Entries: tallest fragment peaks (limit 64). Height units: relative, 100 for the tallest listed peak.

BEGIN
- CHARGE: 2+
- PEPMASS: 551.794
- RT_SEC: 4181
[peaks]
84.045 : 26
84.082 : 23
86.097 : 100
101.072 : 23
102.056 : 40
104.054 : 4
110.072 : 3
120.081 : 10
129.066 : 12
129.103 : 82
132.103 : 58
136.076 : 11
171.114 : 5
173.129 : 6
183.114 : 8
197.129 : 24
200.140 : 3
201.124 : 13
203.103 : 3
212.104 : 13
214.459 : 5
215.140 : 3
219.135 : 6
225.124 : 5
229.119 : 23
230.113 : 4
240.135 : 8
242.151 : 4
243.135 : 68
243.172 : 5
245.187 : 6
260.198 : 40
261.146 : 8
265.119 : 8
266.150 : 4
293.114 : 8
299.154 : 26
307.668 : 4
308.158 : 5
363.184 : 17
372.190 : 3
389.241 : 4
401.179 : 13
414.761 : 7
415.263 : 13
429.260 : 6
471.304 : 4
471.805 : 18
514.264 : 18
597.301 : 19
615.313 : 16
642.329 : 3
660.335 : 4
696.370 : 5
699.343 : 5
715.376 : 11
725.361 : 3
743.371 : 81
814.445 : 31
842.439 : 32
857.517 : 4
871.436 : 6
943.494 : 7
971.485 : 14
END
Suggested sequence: REDLTQVEL - very high, 99%
Elemental formula: C46H79N13O18 | Monoisotopic mass: 1101.5666 Da | Share of listed intensity explained: 66% | Backbone bonds with an ion: 6 of 8 | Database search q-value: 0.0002 | Source protein: Centrosomal protein of 192 kDa (CEP192, Q8TEP8) | Location: 2229-2237 | Taxon: Homo sapiens | Observed mass: 1101.573 Da
Assigned peaks:
| m/z | ion |
|---|---|
| 84.045 | Imm-E-H2O |
| 86.097 | Imm-L/I |
| 101.072 | Imm-Q |
| 102.056 | Imm-E |
| 132.103 | y1 |
| 197.129 | internal LT-H2O |
| 201.124 | internal DL-CO |
| 212.104 | internal TQ-H2O |
| 215.140 | internal LT |
| 229.119 | internal DL |
| 230.113 | internal TQ |
| 243.135 | y2-H2O |
| 261.146 | y2 |
| 299.154 | b5-H2O++ |
| 308.158 | b5++ |
| 363.184 | b6-H2O++ |
| 372.190 | b6++ |
| 401.179 | b3 |
| 514.264 | b4 |
| 597.301 | b5-H2O |
| 615.313 | b5 |
| 715.376 | a6 |
| 725.361 | b6-H2O |
| 743.371 | b6 |
| 814.445 | a7 |
| 842.439 | b7 |
| 943.494 | a8 |
| 971.485 | b8 |

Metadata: Derived from Homo sapiens. The peptides were not produced by a protease digestion step. For these measurements the instrument was Q Exactive HF and fragmentation was done by HCD.